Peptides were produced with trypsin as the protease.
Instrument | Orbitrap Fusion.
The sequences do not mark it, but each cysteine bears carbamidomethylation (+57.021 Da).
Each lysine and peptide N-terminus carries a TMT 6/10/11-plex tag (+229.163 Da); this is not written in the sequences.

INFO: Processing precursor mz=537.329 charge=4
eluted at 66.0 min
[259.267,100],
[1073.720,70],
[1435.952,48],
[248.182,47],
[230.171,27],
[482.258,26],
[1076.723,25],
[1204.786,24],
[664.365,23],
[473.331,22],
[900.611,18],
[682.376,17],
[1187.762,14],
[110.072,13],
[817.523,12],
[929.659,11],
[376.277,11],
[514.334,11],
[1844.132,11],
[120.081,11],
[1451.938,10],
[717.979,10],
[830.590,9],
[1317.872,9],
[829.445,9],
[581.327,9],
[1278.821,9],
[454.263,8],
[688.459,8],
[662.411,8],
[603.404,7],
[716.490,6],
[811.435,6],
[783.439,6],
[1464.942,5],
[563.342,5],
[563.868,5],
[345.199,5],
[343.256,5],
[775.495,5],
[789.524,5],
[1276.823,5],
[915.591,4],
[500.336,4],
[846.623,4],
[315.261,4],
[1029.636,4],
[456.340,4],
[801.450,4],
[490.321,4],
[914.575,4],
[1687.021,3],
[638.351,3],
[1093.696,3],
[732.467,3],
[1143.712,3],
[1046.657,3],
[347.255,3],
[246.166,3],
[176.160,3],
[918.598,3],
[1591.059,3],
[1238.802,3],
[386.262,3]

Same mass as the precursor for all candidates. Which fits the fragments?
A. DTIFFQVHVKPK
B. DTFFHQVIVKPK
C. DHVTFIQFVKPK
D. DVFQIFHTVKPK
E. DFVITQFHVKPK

Pick C, DHVTFIQFVKPK. Matches among the b and y ions: 5 for A, 5 for B, 13 for C, 5 for D and 5 for E.

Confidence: 99%
What each peak is: 230.171 cleaved tag | 482.258 b2+ | 1076.723 y5+ | 1204.786 y6+ | 664.365 b4-H2O+ | 473.331 y2+ | 682.376 b4+ | 1187.762 y6-NH3+ | 110.072 imm. H | 929.659 y4+ | 376.277 y1+ | 120.081 imm. F | 830.590 y3+ | 1317.872 y7+ | 829.445 b5+ | 581.327 b3+ | 454.263 a2+ | 811.435 b5-H2O+ | 1464.942 y8+ | 345.199 b1+ | 801.450 a5+ | 732.467 QFVK internal